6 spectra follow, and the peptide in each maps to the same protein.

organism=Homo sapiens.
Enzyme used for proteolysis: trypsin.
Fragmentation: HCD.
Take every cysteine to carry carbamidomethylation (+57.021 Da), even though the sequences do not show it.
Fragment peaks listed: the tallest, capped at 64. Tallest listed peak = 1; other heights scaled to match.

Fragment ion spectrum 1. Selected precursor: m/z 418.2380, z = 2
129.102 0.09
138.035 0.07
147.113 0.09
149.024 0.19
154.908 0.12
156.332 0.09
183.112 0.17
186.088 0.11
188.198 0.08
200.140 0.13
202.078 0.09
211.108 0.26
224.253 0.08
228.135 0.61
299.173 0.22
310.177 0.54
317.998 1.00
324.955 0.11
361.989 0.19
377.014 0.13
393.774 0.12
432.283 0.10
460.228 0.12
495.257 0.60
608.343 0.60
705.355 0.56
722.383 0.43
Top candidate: LNLGQYK
Confidence: 0.99
Labelled peaks: y_1-H2O = 129.102 | y_1 = 147.113 | int. GQ = 186.088 | a_2 = 200.140 | b_2-NH3 = 211.108 | b_2 = 228.135 | int. LGQ = 299.173 | y_2 = 310.177 | y_4 = 495.257 | y_5 = 608.343 | y_6-NH3 = 705.355 | y_6 = 722.383

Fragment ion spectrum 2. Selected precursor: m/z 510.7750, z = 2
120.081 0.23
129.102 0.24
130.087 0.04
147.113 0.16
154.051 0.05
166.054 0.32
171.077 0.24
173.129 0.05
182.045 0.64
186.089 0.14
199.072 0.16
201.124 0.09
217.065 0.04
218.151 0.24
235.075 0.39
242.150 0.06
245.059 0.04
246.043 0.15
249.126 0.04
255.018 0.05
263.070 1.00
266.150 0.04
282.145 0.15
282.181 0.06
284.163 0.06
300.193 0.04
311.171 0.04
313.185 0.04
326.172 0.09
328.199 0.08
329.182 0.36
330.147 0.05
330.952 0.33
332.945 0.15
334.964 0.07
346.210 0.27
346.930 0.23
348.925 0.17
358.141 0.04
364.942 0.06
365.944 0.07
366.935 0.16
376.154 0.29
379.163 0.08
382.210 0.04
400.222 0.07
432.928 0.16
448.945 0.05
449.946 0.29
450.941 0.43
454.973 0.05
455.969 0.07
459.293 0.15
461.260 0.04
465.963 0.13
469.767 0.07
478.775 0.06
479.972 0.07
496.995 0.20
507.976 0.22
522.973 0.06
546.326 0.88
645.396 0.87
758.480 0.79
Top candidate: DM[Oxidation]LVSIQAK
Confidence: 0.99
Labelled peaks: y_1-H2O = 129.102 | y_1-NH3 = 130.087 | y_1 = 147.113 | b_2-CH4SO = 199.072 | y_2-NH3 = 201.124 | y_2 = 218.151 | a_2 = 235.075 | int. IQ = 242.150 | b_2-H2O = 245.059 | b_2 = 263.070 | int. LVS-H2O = 282.181 | int. LVS = 300.193 | int. IQA = 313.185 | y_3-H2O = 328.199 | y_3-NH3 = 329.182 | y_3 = 346.210 | b_3-H2O = 358.141 | b_3 = 376.154 | int. SIQA = 400.222 | y_4 = 459.293 | precursor-CH4SO++ = 478.775 | y_5 = 546.326 | y_6 = 645.396 | y_7 = 758.480

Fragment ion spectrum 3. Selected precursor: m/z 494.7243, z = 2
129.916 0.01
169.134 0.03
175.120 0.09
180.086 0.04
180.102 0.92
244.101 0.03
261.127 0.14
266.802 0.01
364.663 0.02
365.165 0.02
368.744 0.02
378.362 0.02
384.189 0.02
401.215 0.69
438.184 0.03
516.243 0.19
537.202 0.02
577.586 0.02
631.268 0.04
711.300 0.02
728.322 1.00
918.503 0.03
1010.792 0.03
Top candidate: IM[Oxidation]PDDPER
Confidence: 0.99
Labelled peaks: y_1 = 175.120 | b_2 = 261.127 | y_6++ = 364.663 | y_3-NH3 = 384.189 | y_3 = 401.215 | y_7++ = 438.184 | y_4 = 516.243 | y_5 = 631.268 | y_6-NH3 = 711.300 | y_6 = 728.322

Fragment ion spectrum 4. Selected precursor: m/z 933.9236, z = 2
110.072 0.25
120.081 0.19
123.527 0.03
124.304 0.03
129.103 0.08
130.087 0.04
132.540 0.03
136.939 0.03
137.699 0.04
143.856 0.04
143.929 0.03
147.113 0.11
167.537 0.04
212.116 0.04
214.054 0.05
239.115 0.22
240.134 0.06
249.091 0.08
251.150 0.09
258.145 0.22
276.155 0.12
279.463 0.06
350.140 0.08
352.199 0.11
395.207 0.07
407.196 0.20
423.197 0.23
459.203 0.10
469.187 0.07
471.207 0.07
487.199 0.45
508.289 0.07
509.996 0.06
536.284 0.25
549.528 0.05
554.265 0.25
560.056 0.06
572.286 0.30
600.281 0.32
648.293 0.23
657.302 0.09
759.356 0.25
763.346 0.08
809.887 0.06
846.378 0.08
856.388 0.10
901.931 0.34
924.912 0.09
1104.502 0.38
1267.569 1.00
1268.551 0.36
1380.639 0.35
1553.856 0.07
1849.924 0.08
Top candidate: TM[Oxidation]THIYTFSNTFMEK
Confidence: 0.99
Labelled peaks: H immonium = 110.072 | F immonium = 120.081 | y_1-H2O = 129.103 | y_1-NH3 = 130.087 | y_1 = 147.113 | int. TH = 239.115 | b_2 = 249.091 | int. HI = 251.150 | y_2-H2O = 258.145 | y_2 = 276.155 | b_3 = 350.140 | int. THI = 352.199 | y_3 = 407.196 | b_4-CH4SO = 423.197 | a_4 = 459.203 | b_4-H2O = 469.187 | b_4 = 487.199 | b_5-CH4SO = 536.284 | y_4 = 554.265 | a_5 = 572.286 | b_5 = 600.281 | b_11-H2O++ = 648.293 | b_11++ = 657.302 | y_12++ = 759.356 | b_6 = 763.346 | y_13++ = 809.887 | b_7-H2O = 846.378 | y_7 = 856.388 | precursor-CH4SO++ = 901.931 | precursor-H2O++ = 924.912 | y_9 = 1104.502 | y_10 = 1267.569 | y_11 = 1380.639

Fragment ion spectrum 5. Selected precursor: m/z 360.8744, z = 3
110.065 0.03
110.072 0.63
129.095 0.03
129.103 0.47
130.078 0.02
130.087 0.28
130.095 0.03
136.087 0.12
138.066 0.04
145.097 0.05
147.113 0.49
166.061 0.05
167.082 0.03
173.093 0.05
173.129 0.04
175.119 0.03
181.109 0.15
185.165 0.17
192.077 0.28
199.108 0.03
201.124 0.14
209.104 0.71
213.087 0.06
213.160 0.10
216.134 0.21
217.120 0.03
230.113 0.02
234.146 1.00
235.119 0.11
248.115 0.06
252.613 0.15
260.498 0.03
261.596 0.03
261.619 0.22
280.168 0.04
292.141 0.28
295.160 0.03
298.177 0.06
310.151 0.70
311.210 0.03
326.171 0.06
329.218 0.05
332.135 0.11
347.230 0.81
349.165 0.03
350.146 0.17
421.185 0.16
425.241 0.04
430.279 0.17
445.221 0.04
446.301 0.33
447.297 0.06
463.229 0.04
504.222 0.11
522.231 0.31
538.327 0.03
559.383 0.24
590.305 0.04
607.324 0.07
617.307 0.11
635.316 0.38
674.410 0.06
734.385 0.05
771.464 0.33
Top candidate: TAHPN[Deamidated]LVLSK
Confidence: 0.99
Labelled peaks: H immonium = 110.072 | y_1-H2O = 129.103 | y_1-NH3 = 130.087 | a_2 = 145.097 | y_1 = 147.113 | b_2 = 173.093 | int. LS-CO = 173.129 | int. AH-CO = 181.109 | int. LV-CO = 185.165 | int. LS = 201.124 | int. AH = 209.104 | int. PN[Deamidated] = 213.087 | int. LV = 213.160 | y_2-H2O = 216.134 | y_2-NH3 = 217.120 | y_2 = 234.146 | int. HP = 235.119 | b_5-H2O++ = 252.613 | b_5++ = 261.619 | b_3-H2O = 292.141 | b_3 = 310.151 | int. PN[Deamidated]L = 326.171 | y_3-H2O = 329.218 | y_3 = 347.230 | int. HPN[Deamidated] = 350.146 | int. AHPN[Deamidated] = 421.185 | int. PN[Deamidated]LV = 425.241 | y_4 = 446.301 | int. HPN[Deamidated]L = 463.229 | b_5-H2O = 504.222 | b_5 = 522.231 | int. PN[Deamidated]LVL = 538.327 | y_5 = 559.383 | a_6 = 607.324 | b_6-H2O = 617.307 | b_6 = 635.316 | y_6 = 674.410 | b_7 = 734.385 | y_7 = 771.464

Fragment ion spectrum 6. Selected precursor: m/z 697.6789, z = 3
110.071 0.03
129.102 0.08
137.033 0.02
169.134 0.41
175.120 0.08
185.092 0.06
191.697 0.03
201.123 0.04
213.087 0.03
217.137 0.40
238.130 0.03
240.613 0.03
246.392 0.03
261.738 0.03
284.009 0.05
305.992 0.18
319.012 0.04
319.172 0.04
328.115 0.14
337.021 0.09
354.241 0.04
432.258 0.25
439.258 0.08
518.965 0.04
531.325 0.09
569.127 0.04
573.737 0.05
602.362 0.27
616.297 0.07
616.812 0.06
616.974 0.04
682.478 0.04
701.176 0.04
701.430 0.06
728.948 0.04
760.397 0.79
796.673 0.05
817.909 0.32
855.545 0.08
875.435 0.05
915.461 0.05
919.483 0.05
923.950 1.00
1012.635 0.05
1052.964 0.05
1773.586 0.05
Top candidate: IMPDDPERFDSSVAVLGSR
Confidence: 0.99
Labelled peaks: y_1 = 175.120 | int. PD-CO = 185.092 | int. PD = 213.087 | a_2 = 217.137 | y_3 = 319.172 | int. PDD = 328.115 | y_4 = 432.258 | y_5 = 531.325 | y_6 = 602.362 | y_7 = 701.430 | y_14++ = 760.397 | y_15++ = 817.909 | y_17++ = 923.950

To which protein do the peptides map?
E3 ubiquitin-protein ligase TRIM69 (TRIM69, Q86WT6).

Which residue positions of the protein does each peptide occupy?
DMLVSIQAK (252-260), LNLGQYK (297-303), TAHPNLVLSK (331-340), IMPDDPER (353-360), IMPDDPERFDSSVAVLGSR (353-371), TMTHIYTFSNTFMEK (461-475).

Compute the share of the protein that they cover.
Of 500 residues, they cover 60 (12%).